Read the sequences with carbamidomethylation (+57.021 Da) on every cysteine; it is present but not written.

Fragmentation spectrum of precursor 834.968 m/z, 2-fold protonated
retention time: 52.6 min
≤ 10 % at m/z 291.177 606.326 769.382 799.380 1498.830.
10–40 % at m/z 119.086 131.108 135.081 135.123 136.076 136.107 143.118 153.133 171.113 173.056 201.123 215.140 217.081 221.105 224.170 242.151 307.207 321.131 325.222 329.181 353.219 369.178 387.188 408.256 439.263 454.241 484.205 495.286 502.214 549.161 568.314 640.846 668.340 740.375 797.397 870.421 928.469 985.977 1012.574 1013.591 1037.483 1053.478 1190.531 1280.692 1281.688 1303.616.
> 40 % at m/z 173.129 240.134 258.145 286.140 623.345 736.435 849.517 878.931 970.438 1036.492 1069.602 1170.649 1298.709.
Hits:
1) AVSIQTGYLIQSTGPK(+6.02), near certain
Modifications: a heavy SILAC label on K16
Formula: C68[13C]6H123N19O24
Calculated mass: 1667.9190 Da
Bond coverage: 13 of 15
Protein match: START domain-containing protein 10 (Stard10, Q9JMD3)
Location: 164-179
Taxon: Mus musculus
Residues the ladder does not order: A1-V2, G14-P15
Fragment matches: 135.123 [y1-18]; 136.076 [immonium Y]; 136.107 [y1-17]; 143.118 [a2]; 153.133 [y1]; 171.113 [b2]; 173.129 [int SI-28]; 201.123 [int SI]; 240.134 [b3-18]; 242.151 [int IQ]; 258.145 [b3]; 307.207 [y3]; 329.181 [int SIQ]; 353.219 [b4-18]; 408.256 [y4]; 495.286 [y5]; 606.326 [y6-17]; 623.345 [y6]; 640.846 [y12-18(2+)]; 736.435 [y7]; 849.517 [y8]; 1012.574 [y9]; 1069.602 [y10]; 1170.649 [y11]; 1280.692 [y12-18]; 1281.688 [y12-17]; 1298.709 [y12]; 1498.830 [y14]

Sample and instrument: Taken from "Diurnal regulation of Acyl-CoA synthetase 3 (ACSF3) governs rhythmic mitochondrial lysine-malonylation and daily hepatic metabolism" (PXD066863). The sample was taken from Mus musculus. Recorded for this sample: material: liver; genotype: Acsf3 knockdown (sh-Acsf3); time: 21 hour; extract: anti-malonyl-lysine antibody enrichment; spike-in: heavy SILAC liver reference mix. Protease: trypsin. The measurements used Orbitrap Exploris 480 as the mass spectrometer and HCD for fragmentation.